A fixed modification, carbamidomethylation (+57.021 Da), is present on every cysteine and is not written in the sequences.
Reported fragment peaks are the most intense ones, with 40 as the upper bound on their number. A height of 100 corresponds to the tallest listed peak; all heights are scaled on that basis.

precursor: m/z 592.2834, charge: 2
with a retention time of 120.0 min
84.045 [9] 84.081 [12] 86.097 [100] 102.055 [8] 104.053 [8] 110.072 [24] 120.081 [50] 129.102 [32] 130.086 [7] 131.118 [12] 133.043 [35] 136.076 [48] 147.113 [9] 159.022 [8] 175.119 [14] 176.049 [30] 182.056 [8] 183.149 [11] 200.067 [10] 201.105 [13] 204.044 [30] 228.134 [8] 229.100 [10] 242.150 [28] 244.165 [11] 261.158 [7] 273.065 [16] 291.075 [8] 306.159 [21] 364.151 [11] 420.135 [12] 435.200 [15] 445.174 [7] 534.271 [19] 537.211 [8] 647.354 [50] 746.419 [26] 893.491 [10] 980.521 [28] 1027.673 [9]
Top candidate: (carb)-CSFVLVEMR
Estimated confidence: 0.90
Chemical formula: C50H82N14O15S2 | Monoisotopic mass: 1182.5526 Da | Precursor error: -0.3 ppm | Intensity explained: 64%
Matched peaks:
imm. E-H2O: 84.05
imm. L/I: 86.10
imm. E: 102.06
imm. M: 104.05
imm. F: 120.08
imm. C(cam): 133.04
y1: 175.12
a1: 176.05
b1: 204.04
b2-H2O: 273.07
b2: 291.08
y2: 306.16
b3-H2O: 420.14
y3: 435.20
y4: 534.27
b4: 537.21
y5: 647.35
y6: 746.42
y7: 893.49
y8: 980.52

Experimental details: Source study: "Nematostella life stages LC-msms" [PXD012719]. Species of origin: Nematostella vectensis. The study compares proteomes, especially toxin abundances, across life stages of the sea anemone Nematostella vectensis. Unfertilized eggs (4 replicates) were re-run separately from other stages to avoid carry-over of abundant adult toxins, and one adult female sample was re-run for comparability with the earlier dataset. Proteins were cut into peptides with trypsin. Instrument: Q Exactive; fragmentation: HCD.